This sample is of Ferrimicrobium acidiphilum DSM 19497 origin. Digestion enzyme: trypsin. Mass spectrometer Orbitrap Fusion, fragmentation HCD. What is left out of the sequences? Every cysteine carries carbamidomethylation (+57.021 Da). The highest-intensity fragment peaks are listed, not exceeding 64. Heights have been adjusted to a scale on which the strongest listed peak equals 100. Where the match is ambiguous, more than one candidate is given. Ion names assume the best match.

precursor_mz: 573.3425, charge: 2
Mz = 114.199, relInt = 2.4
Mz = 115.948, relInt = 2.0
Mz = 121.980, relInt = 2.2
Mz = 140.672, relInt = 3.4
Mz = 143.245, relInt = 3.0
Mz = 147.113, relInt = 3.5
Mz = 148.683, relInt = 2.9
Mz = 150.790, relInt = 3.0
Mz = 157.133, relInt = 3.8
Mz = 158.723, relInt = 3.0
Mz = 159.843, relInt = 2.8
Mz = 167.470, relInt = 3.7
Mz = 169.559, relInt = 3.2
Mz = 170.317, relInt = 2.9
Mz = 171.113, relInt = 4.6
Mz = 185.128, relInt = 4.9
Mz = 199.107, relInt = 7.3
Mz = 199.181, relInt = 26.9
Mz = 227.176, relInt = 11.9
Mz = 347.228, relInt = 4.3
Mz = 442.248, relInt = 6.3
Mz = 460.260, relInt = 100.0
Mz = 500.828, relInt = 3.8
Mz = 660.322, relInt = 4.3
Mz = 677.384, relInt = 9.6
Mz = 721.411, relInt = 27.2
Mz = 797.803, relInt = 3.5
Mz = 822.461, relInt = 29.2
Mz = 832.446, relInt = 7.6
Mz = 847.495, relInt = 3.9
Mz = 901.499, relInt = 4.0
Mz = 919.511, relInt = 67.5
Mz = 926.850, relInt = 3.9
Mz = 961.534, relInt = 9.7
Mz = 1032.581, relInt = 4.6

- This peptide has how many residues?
  Length: 11 residues.

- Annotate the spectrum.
  147.113: y(1) +K, 347.228: y(3) +SL, 721.411: y(7), 822.461: y(8) +T, 919.511: y(9) +P, 460.260: y(9)^2+, 227.176: b(2) +IL, 901.499: y(9)-18, 199.181: a(2), 171.113: internal-PT-28, 199.107: internal-PT

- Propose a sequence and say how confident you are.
  ILPTSTSVSLK (secure)

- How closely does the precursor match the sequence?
  The theoretical value, m/z 573.3424, yields a relative error of +0.1 ppm.

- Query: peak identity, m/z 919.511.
  That peak, m/z 919.511, is y(9): the last 9 residues (PTSTSVSLK), charge 1+.